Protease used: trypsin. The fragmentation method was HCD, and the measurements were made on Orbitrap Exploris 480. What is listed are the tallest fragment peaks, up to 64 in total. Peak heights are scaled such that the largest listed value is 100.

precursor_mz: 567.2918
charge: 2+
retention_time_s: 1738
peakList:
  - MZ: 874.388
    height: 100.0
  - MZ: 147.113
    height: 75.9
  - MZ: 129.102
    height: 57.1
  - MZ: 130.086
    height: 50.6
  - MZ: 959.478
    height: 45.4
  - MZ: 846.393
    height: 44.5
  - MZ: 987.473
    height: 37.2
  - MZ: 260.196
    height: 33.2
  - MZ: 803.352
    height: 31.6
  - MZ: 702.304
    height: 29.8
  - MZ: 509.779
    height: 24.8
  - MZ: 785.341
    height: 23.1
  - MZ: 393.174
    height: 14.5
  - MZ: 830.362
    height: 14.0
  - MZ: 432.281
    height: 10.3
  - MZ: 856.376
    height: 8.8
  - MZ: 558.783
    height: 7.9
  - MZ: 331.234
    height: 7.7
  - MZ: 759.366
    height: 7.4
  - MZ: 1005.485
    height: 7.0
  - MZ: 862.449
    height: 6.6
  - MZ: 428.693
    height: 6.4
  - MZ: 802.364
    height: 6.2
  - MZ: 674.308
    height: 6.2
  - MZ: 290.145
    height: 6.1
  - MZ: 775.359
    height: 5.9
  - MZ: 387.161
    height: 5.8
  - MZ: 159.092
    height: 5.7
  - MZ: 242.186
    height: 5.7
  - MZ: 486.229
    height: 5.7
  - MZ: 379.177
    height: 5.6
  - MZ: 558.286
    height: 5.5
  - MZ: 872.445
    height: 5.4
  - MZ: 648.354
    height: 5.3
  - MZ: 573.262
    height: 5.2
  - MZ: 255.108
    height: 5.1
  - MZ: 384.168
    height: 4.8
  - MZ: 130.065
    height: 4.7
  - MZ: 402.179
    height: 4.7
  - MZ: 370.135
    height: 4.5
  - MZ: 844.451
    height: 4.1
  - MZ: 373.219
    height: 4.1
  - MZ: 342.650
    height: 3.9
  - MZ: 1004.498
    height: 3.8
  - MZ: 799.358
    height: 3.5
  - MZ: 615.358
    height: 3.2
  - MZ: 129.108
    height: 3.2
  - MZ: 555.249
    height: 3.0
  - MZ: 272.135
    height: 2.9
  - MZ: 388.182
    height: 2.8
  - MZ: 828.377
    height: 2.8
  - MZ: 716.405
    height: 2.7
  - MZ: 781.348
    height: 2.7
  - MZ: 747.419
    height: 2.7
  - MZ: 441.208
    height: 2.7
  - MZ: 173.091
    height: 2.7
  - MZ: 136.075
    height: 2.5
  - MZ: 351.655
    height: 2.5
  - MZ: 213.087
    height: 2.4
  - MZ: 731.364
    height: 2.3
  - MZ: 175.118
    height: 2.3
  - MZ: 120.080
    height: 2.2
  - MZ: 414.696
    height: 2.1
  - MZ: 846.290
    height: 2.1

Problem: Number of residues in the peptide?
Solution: A total of 10 residues.

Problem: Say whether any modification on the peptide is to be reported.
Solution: None.

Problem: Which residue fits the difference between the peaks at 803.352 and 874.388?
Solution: The gap is 71.036, which matches alanine (A), residue mass 71.037.

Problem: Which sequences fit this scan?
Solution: DRDVSETALK
Certainty: 99%

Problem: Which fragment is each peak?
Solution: b8 874.388; y1 147.113; y1-H2O 129.102; y1-NH3 130.086; a9 959.478; a8 846.393; b9 987.473; y2 260.196; b7 803.352; b6 702.304; y9++ 509.779; b7-H2O 785.341; b7-H2O++ 393.174; y4 432.281; b8-H2O 856.376; parent-NH3++ 558.783; y3 331.234; y8 862.449; b8-H2O++ 428.693; a6 674.308; a7 775.359; b3 387.161; y2-H2O 242.186; b4 486.229; parent-H2O++ 558.286; y6 648.354; b5 573.262; b2-NH3 255.108; b7++ 402.179; b3-NH3 370.135; b6-H2O++ 342.650; b5-H2O 555.249; b2 272.135; y7 747.419; int. TA 173.091; b6++ 351.655
Looks chimeric with: AEREPESWTNKPTR (3+, m/z 567.61): y1 175.118; y3 373.219; y5 615.358; y6 716.405; b7 799.358